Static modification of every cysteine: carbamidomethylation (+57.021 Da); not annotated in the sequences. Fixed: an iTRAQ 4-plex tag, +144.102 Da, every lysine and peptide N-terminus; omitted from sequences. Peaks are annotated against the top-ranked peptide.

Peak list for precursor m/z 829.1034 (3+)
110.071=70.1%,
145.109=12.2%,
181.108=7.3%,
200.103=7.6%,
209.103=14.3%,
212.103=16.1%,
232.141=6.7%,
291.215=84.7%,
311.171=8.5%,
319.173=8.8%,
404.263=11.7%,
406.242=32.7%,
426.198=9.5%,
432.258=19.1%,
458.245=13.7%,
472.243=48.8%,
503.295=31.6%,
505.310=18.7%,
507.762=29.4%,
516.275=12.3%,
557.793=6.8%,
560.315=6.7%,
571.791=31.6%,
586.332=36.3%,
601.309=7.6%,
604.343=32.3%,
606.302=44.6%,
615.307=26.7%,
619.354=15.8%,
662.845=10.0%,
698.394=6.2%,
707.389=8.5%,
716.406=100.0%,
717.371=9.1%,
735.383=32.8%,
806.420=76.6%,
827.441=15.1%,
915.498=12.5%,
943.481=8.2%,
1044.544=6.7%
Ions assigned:
* 291.22 = y1+
* 406.24 = y2+
* 505.31 = y3+
* 619.35 = y4+
* 716.41 = y5+
* 915.50 = y7+
* 1044.54 = y8+
* 232.14 = b1+
* 319.17 = b2+
* 432.26 = b3+
* 503.30 = b4+
* 604.34 = b5+
* 735.38 = b6+
* 806.42 = b7+
* 943.48 = b8+
* 472.24 = b8++
* 507.76 = b9++
* 571.79 = b10++
* 615.31 = b11++
* 698.39 = y5-H2O+
* 827.44 = y6-NH3+
* 586.33 = b5-H2O+
* 717.37 = b6-H2O+
* 606.30 = b11-H2O++
* 662.85 = b12-H2O++
* 404.26 = a3+
* 707.39 = a6+
* 181.11 = int. AH-CO
* 200.10 = int. AQ
* 209.10 = int. AH
* 212.10 = int. PN
* 311.17 = int. PNV
* 426.20 = int. EAQP
* 110.07 = immonium H
* 145.11 = tag ion
Match: SSLATMAHAQSLVEAQPNVDK (99%)
Mods: only the fixed ones
Matched intensity: 95%
Neutral mass: 2484.288 Da

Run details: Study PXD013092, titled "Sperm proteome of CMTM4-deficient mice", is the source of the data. The specimen is from Mus musculus. The sample: material: sperm; itraq mix: Cmtm4 knockout and wild type. Proteolysis was carried out with trypsin. For these measurements the instrument was Q Exactive.